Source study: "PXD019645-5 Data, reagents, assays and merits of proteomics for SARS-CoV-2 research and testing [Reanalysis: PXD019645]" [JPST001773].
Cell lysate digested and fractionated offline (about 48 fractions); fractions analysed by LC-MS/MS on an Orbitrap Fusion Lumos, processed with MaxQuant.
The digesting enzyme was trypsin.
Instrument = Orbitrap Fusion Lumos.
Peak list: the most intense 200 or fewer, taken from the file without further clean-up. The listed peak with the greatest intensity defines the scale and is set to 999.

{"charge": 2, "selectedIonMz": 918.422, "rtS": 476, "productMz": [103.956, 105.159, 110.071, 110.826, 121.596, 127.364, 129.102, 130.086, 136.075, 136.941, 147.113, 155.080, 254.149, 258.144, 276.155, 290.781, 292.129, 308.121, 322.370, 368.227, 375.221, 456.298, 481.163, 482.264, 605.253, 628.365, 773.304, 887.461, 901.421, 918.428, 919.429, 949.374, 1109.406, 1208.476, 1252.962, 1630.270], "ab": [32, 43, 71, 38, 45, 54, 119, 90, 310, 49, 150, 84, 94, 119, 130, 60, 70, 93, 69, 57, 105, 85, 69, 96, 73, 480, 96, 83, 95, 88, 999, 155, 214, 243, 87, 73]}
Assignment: SGYQGDGFHC(cam)VPGVVEK
Estimated confidence: fairly high, 90%
Molecular formula: C80H118N22O26S; Matched intensity: 54%; Bond coverage: 7 of 16; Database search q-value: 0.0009
Matched peaks:
imm. H	110.071
y1-H2O	129.102
y1-NH3	130.086
imm. Y	136.075
y1	147.113
int PG	155.080
int VPG	254.149
y2-H2O	258.144
y2	276.155
int YQ	292.129
b3	308.121
y3	375.221
y6	628.365
y8	887.461
b9	949.374
b10	1109.406
b11	1208.476